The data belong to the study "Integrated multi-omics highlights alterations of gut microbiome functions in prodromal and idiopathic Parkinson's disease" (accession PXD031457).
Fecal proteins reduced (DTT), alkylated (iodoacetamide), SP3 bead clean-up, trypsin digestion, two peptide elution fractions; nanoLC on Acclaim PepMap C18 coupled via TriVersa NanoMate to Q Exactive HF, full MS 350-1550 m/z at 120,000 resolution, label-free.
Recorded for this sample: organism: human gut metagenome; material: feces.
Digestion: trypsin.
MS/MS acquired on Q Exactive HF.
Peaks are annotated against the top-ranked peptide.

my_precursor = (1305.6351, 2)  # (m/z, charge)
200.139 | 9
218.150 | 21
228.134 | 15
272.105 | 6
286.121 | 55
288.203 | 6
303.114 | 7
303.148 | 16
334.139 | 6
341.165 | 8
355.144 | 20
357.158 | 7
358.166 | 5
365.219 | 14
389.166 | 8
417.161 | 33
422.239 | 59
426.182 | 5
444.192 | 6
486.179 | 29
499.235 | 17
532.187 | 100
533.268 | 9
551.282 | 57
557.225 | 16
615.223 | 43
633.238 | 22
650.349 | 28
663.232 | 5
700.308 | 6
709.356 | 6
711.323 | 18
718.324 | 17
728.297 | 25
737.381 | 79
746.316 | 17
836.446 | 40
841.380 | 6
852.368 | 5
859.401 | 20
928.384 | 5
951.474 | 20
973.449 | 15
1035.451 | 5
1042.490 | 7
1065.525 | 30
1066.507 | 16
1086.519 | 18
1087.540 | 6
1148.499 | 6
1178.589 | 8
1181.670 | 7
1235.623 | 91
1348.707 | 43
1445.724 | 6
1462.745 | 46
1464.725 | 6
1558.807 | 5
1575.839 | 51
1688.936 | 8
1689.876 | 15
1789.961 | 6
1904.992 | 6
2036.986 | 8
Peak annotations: [(218.150, "y2"), (365.219, "y3"), (422.239, "y4"), (551.282, "y5"), (650.349, "y6"), (737.381, "y7"), (836.446, "y8"), (951.474, "y9"), (1065.525, "y10"), (1178.589, "y11"), (1235.623, "y12"), (1348.707, "y13"), (1462.745, "y14"), (1575.839, "y15"), (1688.936, "y16"), (1789.961, "y17"), (1904.992, "y18"), (444.192, "b5"), (1148.499, "b11"), (200.139, "y2-18"), (533.268, "y5-18"), (1445.724, "y14-17"), (1558.807, "y15-17"), (272.105, "b3-18"), (426.182, "b5-18"), (557.225, "b6-18"), (228.134, "int. LN"), (286.121, "int. MPG"), (334.139, "int. EGF"), (417.161, "int. MPGM"), (532.187, "int. PGMMD"), (633.238, "int. PGMMDT")]
Proposed sequence: ASMPGMMDTILNLGLNDVSVEGFAK
Probability correct: 0.99
Modified residues: none
Molecular formula: C112H184N28O37S3
Calculated monoisotopic mass: 2609.2539 Da
Matched intensity: 70%
Bonds covered: 18 of 24
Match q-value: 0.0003
Order not fixed by the main ion series: A1-G5, A24-K25